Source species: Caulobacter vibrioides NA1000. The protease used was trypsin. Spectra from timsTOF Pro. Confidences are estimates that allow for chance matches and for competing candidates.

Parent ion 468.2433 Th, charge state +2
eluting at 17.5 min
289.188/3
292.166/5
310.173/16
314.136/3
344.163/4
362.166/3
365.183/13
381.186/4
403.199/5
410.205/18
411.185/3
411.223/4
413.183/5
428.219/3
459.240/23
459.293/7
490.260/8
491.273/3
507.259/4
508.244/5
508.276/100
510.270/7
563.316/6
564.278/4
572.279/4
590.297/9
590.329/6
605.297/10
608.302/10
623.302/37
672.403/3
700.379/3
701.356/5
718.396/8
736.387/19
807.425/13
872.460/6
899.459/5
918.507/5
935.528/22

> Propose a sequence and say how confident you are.
QALDPTYK, 0.99

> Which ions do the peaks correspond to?
310.173 (y2); 411.223 (y3); 508.276 (y4); 623.302 (y5); 736.387 (y6); 807.425 (y7); 292.166 (y2-H2O); 490.260 (y4-H2O); 605.297 (y5-H2O); 410.205 (b4-H2O); 411.185 (b4-NH3); 507.259 (b5-H2O); 508.244 (b5-NH3); 608.302 (b6-H2O); 459.240 (prec-H2O++); 314.136 (internal DPT)

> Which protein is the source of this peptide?
Tat pathway signal sequence domain protein (CCNA_01424, A0A0H3C6H8), residues 39 to 46.

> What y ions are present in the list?
y2, y3, y4, y5, y6 and y7.

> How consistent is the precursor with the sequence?
From the calculated m/z, 468.2453, an error of -4.2 ppm follows.

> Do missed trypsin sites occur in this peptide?
None.